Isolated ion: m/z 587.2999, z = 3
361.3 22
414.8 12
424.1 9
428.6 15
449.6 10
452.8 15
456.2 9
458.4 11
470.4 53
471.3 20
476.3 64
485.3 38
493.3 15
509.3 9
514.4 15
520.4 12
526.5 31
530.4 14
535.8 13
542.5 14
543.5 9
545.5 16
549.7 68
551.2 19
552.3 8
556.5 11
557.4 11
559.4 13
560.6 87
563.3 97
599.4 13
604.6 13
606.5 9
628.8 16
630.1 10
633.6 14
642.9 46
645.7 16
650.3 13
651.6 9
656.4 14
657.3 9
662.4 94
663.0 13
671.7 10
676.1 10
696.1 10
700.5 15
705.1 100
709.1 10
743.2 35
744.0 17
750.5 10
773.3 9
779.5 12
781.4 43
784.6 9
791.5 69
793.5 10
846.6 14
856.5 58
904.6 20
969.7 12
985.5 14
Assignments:
m/z 361.3: y3+ +SVR
m/z 476.3: y4+ +D
m/z 563.3: y5+ +S
m/z 662.4: y6+ +V
m/z 791.5: y7+ +E
m/z 452.8: y8++ +L
m/z 509.3: y9++ +L
m/z 856.5: b8+
m/z 485.3: b9++ +L
m/z 549.7: b10++ +E
m/z 599.4: b11++ +V
m/z 642.9: b12++ +S
m/z 793.5: b15++ +DSV
m/z 700.5: b13++ or y13-H2O++
Hits:
#1 ADRDGDILLEVSDSVR | very high, 99%
Modifications: none; Elemental formula: C72H122N22O29; Monoisotopic mass: 1758.8748 Da; Precursor error: +1.7 ppm; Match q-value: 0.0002

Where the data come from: Enzymatic digestion was performed using trypsin. Low-resolution MS/MS; allow 0.5 m/z on fragment masses.